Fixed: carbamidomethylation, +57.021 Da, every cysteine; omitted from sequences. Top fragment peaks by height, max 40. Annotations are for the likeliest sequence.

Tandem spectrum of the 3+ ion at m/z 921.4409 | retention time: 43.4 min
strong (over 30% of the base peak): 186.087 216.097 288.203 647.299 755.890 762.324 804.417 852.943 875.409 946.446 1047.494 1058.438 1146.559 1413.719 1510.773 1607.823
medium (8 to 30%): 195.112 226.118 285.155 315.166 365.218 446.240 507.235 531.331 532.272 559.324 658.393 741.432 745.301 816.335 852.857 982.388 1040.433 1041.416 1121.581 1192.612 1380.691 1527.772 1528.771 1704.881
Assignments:
- 288.203: y2
- 532.272: y4
- 647.299: y5
- 762.324: y6
- 875.409: y7
- 946.446: y8
- 1047.494: y9
- 1146.559: y10
- 1413.719: y13
- 1510.773: y14
- 755.890: y14++
- 1607.823: y15
- 804.417: y15++
- 1704.881: y16
- 852.943: y16++
- 186.087: b2
- 285.155: b3
- 745.301: b7
- 816.335: b8
- 1058.438: b10
- 1040.433: b10-H2O
- 1041.416: b10-NH3
- 195.112: int. PP
- 226.118: int. QP
- 365.218: int. PPGL
- 446.240: int. PPPPG
- 559.324: int. PPPPGL
Candidates, best first:
#1 ANVSDEEANQPPPPGLVTALDDEDLR (prob. 0.99)
Formula: C116H184N32O46
Mass error: -1.2 ppm
Intensity explained: 85%
Bond coverage: 16 of 25
Organism: Chaetomium thermophilum
Observed mass: 2761.301 Da

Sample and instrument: The biological source of the sample is Thermochaetoides thermophila. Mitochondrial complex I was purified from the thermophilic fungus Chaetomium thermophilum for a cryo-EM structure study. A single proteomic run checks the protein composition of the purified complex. Recorded for this sample: material: purified mitochondrial complex I. The digest was prepared with trypsin. Run on Orbitrap Fusion Lumos, fragmented with HCD.